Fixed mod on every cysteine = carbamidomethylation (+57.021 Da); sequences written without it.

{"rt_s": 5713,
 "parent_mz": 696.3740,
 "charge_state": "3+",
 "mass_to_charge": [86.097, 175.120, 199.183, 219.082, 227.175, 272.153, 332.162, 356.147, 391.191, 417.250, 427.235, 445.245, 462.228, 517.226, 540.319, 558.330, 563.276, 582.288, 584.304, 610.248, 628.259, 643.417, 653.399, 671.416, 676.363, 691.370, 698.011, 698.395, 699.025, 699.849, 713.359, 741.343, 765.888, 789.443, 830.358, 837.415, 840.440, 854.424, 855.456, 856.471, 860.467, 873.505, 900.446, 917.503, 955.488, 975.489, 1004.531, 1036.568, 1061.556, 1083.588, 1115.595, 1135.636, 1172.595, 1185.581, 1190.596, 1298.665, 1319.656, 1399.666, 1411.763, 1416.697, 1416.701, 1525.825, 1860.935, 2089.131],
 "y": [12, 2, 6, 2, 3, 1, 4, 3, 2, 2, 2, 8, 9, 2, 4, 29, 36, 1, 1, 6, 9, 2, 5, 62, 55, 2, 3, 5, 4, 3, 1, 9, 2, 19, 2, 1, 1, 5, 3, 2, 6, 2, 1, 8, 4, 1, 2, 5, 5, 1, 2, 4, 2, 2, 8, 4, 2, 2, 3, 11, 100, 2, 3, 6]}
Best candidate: LISMLIPEEGSQILTASER
Assignment confidence: 50%
Next best: LISMIIPEEGSQILTASER - 50%
These differ only by I and L, which have the same mass.
Neutral mass: 2086.100 Da
Identified fragments, taking the likeliest candidate: 671.416 -> b6, 676.363 -> y6, 563.276 -> y5, 558.330 -> b5, 789.443 -> y7, 86.097 -> imm(L/I), 1416.697 -> y13, 628.259 -> int. PEEGSQ, 462.228 -> y4, 1190.596 -> y11, 917.503 -> y8, 445.245 -> b4, 199.183 -> a2, 653.399 -> b6-H2O, 1061.556 -> y10, 1298.665 -> b12, 540.319 -> b5-H2O, 332.162 -> int. ISM, 1411.763 -> b13, 227.175 -> b2, 1860.935 -> y17, 699.849 -> y13-H2O++, 356.147 -> int. PEE, 1319.656 -> y12, 643.417 -> a6, 1399.666 -> y13-NH3, 391.191 -> y3, 427.235 -> b4-H2O, 1172.595 -> y11-H2O, 175.120 -> y1, 1004.531 -> y9, 417.250 -> a4, 1083.588 -> b10

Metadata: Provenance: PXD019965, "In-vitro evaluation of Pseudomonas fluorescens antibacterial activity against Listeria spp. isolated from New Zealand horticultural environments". The sample is from Pseudomonas fluorescens. The sample: material: cells; medium: BHI broth; time: 24 h growth; extract: whole-cell lysate, tryptic digest. For digestion, trypsin was used. The spectra were recorded on TripleTOF 6600.